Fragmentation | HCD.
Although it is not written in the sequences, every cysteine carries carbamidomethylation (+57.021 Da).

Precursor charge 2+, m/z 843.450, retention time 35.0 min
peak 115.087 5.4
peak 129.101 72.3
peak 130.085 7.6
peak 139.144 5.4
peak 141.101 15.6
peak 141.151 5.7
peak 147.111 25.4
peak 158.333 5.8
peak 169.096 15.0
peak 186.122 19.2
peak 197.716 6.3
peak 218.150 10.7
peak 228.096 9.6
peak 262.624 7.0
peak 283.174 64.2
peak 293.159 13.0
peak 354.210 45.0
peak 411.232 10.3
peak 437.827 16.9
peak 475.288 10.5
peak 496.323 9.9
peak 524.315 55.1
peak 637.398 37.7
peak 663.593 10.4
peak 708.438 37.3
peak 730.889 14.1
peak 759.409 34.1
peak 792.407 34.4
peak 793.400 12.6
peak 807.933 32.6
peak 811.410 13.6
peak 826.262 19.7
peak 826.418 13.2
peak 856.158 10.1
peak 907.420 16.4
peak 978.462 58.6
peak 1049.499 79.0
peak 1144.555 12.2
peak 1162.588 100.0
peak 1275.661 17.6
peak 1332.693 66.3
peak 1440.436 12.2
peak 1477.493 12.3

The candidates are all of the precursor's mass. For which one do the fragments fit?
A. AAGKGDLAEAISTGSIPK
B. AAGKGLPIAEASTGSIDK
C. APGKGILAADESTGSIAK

C; APGKGILAADESTGSIAK. Matches among the b and y ions: 2 for A, 5 for B and 19 for C.

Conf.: very strong, 99%
Annotation:
ion	m/z
y1+	147.11
y2+	218.15
y5+	475.29
y8+	792.41
y9+	907.42
y10+	978.46
y11+	1049.50
y12+	1162.59
y13+	1275.66
y14+	1332.69
y15++	730.89
y16++	759.41
y17++	807.93
b2+	169.10
b4+	354.21
b5+	411.23
b6+	524.32
b7+	637.40
b8+	708.44
y1-H2O+	129.10
y1-NH3+	130.09
y12-H2O+	1144.56
a2+	141.10
a6+	496.32
internal-GK	186.12
internal-PGK	283.17